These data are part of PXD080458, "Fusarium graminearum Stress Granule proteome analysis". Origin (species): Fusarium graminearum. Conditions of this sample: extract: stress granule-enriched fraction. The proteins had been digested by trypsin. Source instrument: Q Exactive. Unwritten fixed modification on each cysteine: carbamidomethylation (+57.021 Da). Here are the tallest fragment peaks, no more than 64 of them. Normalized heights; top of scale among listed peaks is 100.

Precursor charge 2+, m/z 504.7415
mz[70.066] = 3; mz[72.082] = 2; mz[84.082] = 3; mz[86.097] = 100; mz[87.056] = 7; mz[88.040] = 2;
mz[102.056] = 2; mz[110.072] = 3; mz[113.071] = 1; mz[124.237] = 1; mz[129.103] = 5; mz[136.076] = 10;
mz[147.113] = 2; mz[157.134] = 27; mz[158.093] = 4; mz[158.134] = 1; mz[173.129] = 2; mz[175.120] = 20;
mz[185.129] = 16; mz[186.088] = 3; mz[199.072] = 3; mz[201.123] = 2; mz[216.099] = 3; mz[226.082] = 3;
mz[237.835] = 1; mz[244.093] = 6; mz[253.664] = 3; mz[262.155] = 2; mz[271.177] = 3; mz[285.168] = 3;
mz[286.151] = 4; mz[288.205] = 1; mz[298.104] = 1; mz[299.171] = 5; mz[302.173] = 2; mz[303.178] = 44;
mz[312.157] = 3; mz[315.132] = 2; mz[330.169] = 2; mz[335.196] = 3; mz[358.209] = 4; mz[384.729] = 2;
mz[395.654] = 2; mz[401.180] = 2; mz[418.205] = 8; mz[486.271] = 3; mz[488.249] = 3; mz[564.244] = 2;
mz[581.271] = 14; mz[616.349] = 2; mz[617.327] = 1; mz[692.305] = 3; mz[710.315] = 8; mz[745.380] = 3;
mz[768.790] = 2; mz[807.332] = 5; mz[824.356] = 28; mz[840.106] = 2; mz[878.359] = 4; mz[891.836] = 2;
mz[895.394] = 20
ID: IANEYDQR
ID confidence: 0.99
Modified residues: none | Formula: C42H65N13O16 | Calculated monoisotopic mass: 1007.4672 Da | Share of listed intensity explained: 83% | Neutral mass: 1007.468 Da | Order not fixed by the main ion series: none
Interpreted peaks:
mz[70.066] = 3 none; mz[72.082] = 2 none; mz[84.082] = 3 none; mz[86.097] = 100 imm(L/I); mz[87.056] = 7 imm(N); mz[88.040] = 2 imm(D);
mz[102.056] = 2 imm(E); mz[110.072] = 3 none; mz[113.071] = 1 none; mz[124.237] = 1 none; mz[129.103] = 5 none; mz[136.076] = 10 imm(Y);
mz[147.113] = 2 none; mz[157.134] = 27 a2; mz[158.093] = 4 y1-NH3; mz[158.134] = 1 none; mz[173.129] = 2 none; mz[175.120] = 20 y1;
mz[185.129] = 16 b2; mz[186.088] = 3 int AN; mz[199.072] = 3 none; mz[201.123] = 2 none; mz[216.099] = 3 int NE-CO; mz[226.082] = 3 int NE-H2O;
mz[237.835] = 1 none; mz[244.093] = 6 int NE; mz[253.664] = 3 none; mz[262.155] = 2 none; mz[271.177] = 3 a3; mz[285.168] = 3 y2-H2O;
mz[286.151] = 4 y2-NH3; mz[288.205] = 1 none; mz[298.104] = 1 none; mz[299.171] = 5 b3; mz[302.173] = 2 none; mz[303.178] = 44 y2;
mz[312.157] = 3 none; mz[315.132] = 2 int ANE; mz[330.169] = 2 none; mz[335.196] = 3 none; mz[358.209] = 4 none; mz[384.729] = 2 none;
mz[395.654] = 2 none; mz[401.180] = 2 y3-NH3; mz[418.205] = 8 y3; mz[486.271] = 3 none; mz[488.249] = 3 none; mz[564.244] = 2 y4-NH3;
mz[581.271] = 14 y4; mz[616.349] = 2 none; mz[617.327] = 1 none; mz[692.305] = 3 y5-H2O; mz[710.315] = 8 y5; mz[745.380] = 3 none;
mz[768.790] = 2 none; mz[807.332] = 5 y6-NH3; mz[824.356] = 28 y6; mz[840.106] = 2 none; mz[878.359] = 4 y7-NH3; mz[891.836] = 2 none;
mz[895.394] = 20 y7